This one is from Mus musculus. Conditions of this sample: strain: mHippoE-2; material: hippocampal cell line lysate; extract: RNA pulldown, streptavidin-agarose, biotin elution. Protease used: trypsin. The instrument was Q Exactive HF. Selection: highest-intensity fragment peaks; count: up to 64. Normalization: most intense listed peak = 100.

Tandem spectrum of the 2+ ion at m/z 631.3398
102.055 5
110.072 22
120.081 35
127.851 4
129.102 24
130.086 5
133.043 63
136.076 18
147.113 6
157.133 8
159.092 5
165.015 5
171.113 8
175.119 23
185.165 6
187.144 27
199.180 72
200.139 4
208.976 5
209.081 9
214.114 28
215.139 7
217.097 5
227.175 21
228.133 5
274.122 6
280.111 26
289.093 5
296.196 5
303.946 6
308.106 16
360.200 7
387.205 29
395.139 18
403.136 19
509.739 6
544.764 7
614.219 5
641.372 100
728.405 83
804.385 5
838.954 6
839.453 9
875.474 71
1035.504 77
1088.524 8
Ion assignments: [(120.081, "Imm-F"), (133.043, "Imm-C(cam)"), (175.119, "y1"), (199.180, "a2"), (227.175, "b2"), (274.122, "internal LC[Carbamidomethyl]"), (280.111, "internal C[Carbamidomethyl]F-CO"), (308.106, "internal C[Carbamidomethyl]F"), (360.200, "y3"), (387.205, "b3"), (395.139, "internal C[Carbamidomethyl]FS"), (509.739, "y9-NH3^2"), (641.372, "y6"), (728.405, "y7"), (875.474, "y8"), (1035.504, "y9")]
Peptide call: LLC[Carbamidomethyl]FSPALQGR - 99%
PTMs: carbamidomethylation on C3
Chemical formula: C56H92N16O15S
Calculated mass: 1260.6649 Da
Mass error: +0.1 ppm
Explained intensity: 70%
Bonds covered: 6 of 10
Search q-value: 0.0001
Protein: Codanin-1 (Cdan1, Q8CC12)
Species: Mus musculus
Observed mass: 1260.665 Da